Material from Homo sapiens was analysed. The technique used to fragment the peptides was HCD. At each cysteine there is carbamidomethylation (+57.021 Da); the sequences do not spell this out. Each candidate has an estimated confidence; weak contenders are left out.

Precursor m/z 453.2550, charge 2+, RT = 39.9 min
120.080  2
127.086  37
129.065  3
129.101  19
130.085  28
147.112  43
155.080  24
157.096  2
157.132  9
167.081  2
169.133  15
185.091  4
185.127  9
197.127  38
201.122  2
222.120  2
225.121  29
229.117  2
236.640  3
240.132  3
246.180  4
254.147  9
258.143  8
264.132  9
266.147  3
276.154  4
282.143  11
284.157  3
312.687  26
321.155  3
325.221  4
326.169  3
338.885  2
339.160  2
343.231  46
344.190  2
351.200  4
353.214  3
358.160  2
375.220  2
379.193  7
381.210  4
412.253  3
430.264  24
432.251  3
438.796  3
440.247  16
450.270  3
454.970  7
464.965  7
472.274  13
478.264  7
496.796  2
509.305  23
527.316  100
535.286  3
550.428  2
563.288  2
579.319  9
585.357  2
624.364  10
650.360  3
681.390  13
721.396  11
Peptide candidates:
1) [-17.0265]-QLGPPSPVK, 99%
Elemental formula: C42H68N10O12
Precursor error: -7.0 ppm
Cleavages seen: 7 of 8
Precursor neutral mass: 904.495 Da
Order taken from the database: Q1-L2
Marked peaks: GP-CO internal 127.086; y1-H2O 129.101; y1-NH3 130.085; y1 147.112; GP internal 155.080; PS-CO internal 157.096; PS-H2O internal 167.081; PS internal 185.091; a2 197.127; b2 225.121; y2 246.180; a3 254.147; b3-H2O 264.132; SPV-H2O internal 266.147; b3 282.143; SPV internal 284.157; y6^2+ 312.687; y3-H2O 325.221; y3 343.231; a4 351.200; b4 379.193; PSPV internal 381.210; y4-H2O 412.253; y4 430.264; PPSPV internal 478.264; y5-H2O 509.305; y5 527.316; y6 624.364; y7 681.390